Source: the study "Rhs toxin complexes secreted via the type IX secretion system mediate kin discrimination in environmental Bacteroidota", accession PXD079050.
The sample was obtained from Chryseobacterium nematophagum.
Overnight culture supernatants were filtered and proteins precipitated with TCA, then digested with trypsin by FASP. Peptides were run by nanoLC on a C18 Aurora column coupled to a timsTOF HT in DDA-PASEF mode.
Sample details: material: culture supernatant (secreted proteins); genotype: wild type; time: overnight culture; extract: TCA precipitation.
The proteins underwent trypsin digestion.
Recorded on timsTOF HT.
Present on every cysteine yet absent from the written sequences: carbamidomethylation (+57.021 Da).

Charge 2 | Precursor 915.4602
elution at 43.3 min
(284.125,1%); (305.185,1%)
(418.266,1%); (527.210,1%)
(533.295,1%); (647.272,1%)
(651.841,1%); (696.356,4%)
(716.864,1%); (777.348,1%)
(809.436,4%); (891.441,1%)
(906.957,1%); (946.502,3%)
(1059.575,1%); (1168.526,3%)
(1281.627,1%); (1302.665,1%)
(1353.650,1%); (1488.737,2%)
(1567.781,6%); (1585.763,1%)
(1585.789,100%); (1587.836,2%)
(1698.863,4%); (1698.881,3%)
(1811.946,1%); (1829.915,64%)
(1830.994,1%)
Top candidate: MLPGEQ(deam)NLHIYDLASK, probability 55% / MLPGEQN(deam)LHIYDLASK, probability 45%
Precursor neutral mass: 1828.906 Da
Ion assignments, assuming the first: 305.185 y(3) | 418.266 y(4) | 533.295 y(5) | 696.356 y(6) | 809.436 y(7) | 946.502 y(8) | 1059.575 y(9) | 1302.665 y(11) | 651.841 y(11)^2+ | 1488.737 y(13) | 1585.789 y(14) | 1698.863 y(15) | 1567.781 y(14)-H2O | 906.957 precursor-NH3^2+ | 1829.915 precursor | 284.125 internal-PGE | 527.210 internal-PGEQ(deam)N